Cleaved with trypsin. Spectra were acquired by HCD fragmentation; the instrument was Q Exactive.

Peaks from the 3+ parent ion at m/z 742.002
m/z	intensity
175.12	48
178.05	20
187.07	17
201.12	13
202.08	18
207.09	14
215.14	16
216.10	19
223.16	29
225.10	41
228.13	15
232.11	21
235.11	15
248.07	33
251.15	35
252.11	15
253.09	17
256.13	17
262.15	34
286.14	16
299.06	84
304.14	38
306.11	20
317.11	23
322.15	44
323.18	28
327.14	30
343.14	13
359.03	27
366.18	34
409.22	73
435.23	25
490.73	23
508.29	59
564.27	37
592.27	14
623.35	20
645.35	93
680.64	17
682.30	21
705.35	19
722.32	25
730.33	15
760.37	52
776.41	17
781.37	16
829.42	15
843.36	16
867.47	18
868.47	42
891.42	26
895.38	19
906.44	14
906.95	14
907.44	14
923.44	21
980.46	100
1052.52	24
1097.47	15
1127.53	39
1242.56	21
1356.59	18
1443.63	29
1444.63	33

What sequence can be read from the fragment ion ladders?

The uncharged mass of the precursor at m/z 742.002 (3+) is 2222.984 Da.

Take water plus a proton (19.018) as the start and read the y series from the C-terminus:
y1 175.12: +156.10 = R
y2 262.15: +87.03 = S
y3 409.22: +147.07 = F
y4 508.29: +99.07 = V
y5 645.35: +137.06 = H
y6 760.37: +115.02 = D
y7 923.44: +163.07 = Y
y8 980.46: +57.02 = G
y9 1127.53: +147.07 = F
y10 1242.56: +115.03 = D
y11 1356.59: +114.03 = N
y12 1443.63: +87.04 = S
The last y ion falls 780.36 short of MH+, which corresponds to a gap (residues unknown)

b series, N-terminal residue first, counted from a proton (1.007):
b(n) 322.15: +321.14 = a gap (residues unknown)
b(n) 435.23: +113.08 = L/I
b(n) 682.30: +247.07 = a gap that fits C(+57.02) + S (order open)
b(n) 781.37: +99.07 = V
b(n) 1097.47: +316.10 = a gap (residues unknown)

Result: <gap 321.14>L<gap 247.07>VSNDFGYDHVFSR, incomplete where a mass is shown. Each L may be isoleucine.

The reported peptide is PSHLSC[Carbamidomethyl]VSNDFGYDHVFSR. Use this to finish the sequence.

The gap of 321.14 is PSH, calculated 321.144.
The gap of 247.07 is SC[Carbamidomethyl], calculated 247.063.
The peptide's calculated mass is 2222.980 Da.

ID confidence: firm, 99%
Ions assigned:
m/z 175.12: y1+
m/z 201.12: internal LS
m/z 202.08: internal SN
m/z 207.09: internal SH-H2O
m/z 223.16: internal HL-CO
m/z 225.10: internal SH
m/z 235.11: internal FS
m/z 248.07: internal SC[Carbamidomethyl]
m/z 251.15: internal HL
m/z 253.09: internal DH
m/z 262.15: y2+
m/z 304.14: b3-H2O+
m/z 317.11: internal SND
m/z 322.15: b3+
m/z 323.18: y5++
m/z 409.22: y3+
m/z 435.23: b4+
m/z 490.73: y8++
m/z 508.29: y4+
m/z 564.27: y9++
m/z 645.35: y5+
m/z 680.64: y17+++
m/z 682.30: b6+
m/z 722.32: y12++
m/z 760.37: y6+
m/z 781.37: b7+
m/z 843.36: y14-NH3++
m/z 895.38: y15++
m/z 923.44: y7+
m/z 980.46: y8+
m/z 1097.47: b10+
m/z 1127.53: y9+
m/z 1242.56: y10+
m/z 1356.59: y11+
m/z 1443.63: y12+
m/z 1444.63: y12+ isotope